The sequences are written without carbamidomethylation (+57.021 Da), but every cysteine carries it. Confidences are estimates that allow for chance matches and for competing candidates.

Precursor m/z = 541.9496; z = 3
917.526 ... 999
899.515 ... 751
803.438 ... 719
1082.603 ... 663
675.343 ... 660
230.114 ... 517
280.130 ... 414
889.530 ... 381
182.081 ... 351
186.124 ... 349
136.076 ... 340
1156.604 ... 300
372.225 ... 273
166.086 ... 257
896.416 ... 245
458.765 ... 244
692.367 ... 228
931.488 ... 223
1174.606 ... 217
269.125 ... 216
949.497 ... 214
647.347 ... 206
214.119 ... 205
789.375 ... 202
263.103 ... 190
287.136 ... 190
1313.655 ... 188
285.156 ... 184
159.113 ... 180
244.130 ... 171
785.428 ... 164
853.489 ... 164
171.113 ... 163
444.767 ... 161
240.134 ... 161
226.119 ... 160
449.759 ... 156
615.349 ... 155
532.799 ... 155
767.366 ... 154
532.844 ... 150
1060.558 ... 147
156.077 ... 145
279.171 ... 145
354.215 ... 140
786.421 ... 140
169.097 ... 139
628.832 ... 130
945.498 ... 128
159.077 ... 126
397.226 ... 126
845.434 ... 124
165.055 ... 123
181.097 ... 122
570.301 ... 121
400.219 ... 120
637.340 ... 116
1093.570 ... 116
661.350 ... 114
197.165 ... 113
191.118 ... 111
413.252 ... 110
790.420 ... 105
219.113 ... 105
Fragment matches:
280.130 → y_2
692.367 → y_6
230.114 → b_3
287.136 → b_4
400.219 → b_5
615.349 → b_7
845.434 → b_9
1060.558 → b_11
1174.606 → b_12
637.340 → b_13(2+)
263.103 → y_2-17
675.343 → y_6-17
269.125 → b_4-18
1156.604 → b_12-18
628.832 → b_13-17(2+)
372.225 → a_5
285.156 → int NVA
413.252 → int KNVA
Call: GATGIKSETSKNVAFN
ID confidence: 99%
Elemental formula: C69H114N20O25
Monoisotopic mass: 1622.8264 Da
Precursor mass error: +0.4 ppm
Intensity explained: 29%
Bonds covered: 10 of 15
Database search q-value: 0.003
Protein: NADH dehydrogenase [ubiquinone] 1 alpha subcomplex subunit 9, mitochondrial (nduf-9, Q9N3H3)
Position in protein: 416-431
Observed mass: 1622.827 Da
Specificity: one end was not made by the enzyme
Residues whose order the peaks leave open: G1-T3, K6-S7, E8-T9, F15-N16

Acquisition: The sample is from Caenorhabditis elegans. Conditions of this sample: strain: syp-4::ha(ie29); gfp::cosa-1(meIs8); genotype: HA-tagged SYP-4, GFP-tagged COSA-1; material: meiotic nuclei from germline; time: young adult (48 hours after L1); medium: peptone-enriched nematode growth medium with E. coli OP50; treatment: bait: anti-HA antibody (SYP-4::HA); extract: anti-HA immunoprecipitation, in-gel digestion. Digestion was done with chymotrypsin.